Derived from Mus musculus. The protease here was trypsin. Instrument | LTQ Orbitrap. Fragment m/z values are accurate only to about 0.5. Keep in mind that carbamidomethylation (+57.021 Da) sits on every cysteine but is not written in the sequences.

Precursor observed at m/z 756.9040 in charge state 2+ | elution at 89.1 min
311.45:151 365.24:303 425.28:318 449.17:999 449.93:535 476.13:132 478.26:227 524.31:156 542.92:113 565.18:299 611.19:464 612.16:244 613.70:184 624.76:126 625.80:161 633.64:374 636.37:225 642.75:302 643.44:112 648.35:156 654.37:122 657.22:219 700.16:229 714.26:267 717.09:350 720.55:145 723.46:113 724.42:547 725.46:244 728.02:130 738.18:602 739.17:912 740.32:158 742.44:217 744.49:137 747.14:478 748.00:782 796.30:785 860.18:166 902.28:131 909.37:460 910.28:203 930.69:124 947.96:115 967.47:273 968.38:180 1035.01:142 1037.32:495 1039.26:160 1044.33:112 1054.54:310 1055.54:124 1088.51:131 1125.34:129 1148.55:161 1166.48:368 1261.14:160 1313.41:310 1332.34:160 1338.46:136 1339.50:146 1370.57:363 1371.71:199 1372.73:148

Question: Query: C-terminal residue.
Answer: R, arginine.

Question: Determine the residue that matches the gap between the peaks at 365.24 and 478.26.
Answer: Here the gap is 113.02, a match for leucine or isoleucine (L/I) with its residue mass of 113.08.

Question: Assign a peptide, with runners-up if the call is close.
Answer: {"AQFEQLCASLLAR(+6.02)": "99%"}

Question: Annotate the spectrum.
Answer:
796.30: y7
748.00: prec-H2O^2
1037.32: y9
909.37: y8
1166.48: y10
717.09: b6
1313.41: y11
365.24: y3
565.18: y5
700.16: b6-NH3
478.26: y4
636.37: y6
657.22: y11^2
910.28: y8 iso1
860.18: b7-NH3
1148.55: b10 or y10-H2O
1332.34: b12
476.13: b4

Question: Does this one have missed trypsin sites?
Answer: Missed cleavages: none.

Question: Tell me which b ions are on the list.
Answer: b4, b6 and b12.

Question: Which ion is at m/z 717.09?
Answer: The peak at m/z 717.09 is the ion b6, which here means the first 6 residues (AQFEQL), charge 1+.